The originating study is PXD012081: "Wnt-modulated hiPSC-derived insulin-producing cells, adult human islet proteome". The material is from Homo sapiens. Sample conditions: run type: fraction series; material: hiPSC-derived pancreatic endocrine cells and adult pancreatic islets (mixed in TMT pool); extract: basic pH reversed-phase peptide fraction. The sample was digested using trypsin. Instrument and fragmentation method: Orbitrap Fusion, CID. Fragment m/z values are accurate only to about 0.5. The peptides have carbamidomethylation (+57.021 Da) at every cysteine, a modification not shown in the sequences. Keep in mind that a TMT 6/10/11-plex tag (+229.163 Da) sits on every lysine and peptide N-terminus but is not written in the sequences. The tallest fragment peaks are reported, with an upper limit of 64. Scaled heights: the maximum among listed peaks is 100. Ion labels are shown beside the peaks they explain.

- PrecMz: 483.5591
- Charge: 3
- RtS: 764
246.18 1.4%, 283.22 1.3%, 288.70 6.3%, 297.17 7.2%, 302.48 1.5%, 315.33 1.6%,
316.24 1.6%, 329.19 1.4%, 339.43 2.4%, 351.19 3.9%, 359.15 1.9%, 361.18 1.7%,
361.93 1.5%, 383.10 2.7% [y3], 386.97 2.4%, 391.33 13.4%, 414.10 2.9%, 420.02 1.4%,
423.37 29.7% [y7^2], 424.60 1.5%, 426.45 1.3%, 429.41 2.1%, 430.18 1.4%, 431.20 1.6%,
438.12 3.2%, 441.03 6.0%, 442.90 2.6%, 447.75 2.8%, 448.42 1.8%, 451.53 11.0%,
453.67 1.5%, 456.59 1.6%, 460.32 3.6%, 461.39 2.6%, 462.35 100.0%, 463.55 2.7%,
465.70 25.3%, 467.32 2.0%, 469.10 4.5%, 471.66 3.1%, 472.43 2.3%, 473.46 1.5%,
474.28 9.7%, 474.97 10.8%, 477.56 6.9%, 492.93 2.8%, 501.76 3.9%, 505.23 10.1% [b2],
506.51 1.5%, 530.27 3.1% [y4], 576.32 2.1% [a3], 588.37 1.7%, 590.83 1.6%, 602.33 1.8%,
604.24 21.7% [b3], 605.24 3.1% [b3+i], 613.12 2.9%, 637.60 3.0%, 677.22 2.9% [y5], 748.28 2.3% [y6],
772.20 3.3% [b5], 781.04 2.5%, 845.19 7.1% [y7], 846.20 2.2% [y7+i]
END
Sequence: DCVPAM(+15.99)M(+15.99)HAR
Reliability: secure, 99%
Other contenders: nothing close
Modified residues: oxidation on M6 and oxidation on M7
Elemental formula: C55[13C]4H98N17[15N]O18S3
Error: -1.3 ppm
Intensity explained: 24%
Bond coverage: 6 of 9
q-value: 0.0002
Taxon: Homo sapiens